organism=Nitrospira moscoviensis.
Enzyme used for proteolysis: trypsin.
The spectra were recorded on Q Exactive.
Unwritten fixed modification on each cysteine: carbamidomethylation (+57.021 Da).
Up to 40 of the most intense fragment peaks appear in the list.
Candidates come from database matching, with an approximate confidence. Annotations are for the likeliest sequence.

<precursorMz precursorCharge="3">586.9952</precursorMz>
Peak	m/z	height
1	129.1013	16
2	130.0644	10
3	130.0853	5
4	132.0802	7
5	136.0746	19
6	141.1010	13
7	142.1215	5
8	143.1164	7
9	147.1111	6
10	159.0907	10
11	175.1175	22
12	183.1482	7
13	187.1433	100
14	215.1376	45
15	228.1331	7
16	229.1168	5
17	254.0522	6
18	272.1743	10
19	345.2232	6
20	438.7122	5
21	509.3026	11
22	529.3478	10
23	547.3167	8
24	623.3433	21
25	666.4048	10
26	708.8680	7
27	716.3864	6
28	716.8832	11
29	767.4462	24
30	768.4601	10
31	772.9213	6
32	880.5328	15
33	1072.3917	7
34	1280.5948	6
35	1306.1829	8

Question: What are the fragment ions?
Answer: y1 175.1175; y3 345.2232; y5 529.3478; y6 666.4048; y7 767.4462; y8 880.5328; y9²⁺ 509.3026; y12²⁺ 623.3433; y13²⁺ 716.3864; y14²⁺ 772.9213; b2 215.1376; a2 187.1433; immonium W 159.0907

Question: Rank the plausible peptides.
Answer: {"TILWGGNHLTHALAVR": 0.99}

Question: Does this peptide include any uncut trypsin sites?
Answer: Count: 0.

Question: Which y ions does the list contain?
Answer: y1, y3, y5, y6, y7, y8, y9, y12, y13 and y14.

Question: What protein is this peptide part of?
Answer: GspL periplasmic domain-containing protein (NITMOv2_2113, A0A0K2GC50), residues 216 to 231.

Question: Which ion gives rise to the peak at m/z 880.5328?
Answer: m/z: 880.5328 | Ion: y8 | Description: the last 8 residues (LTHALAVR), charge 1+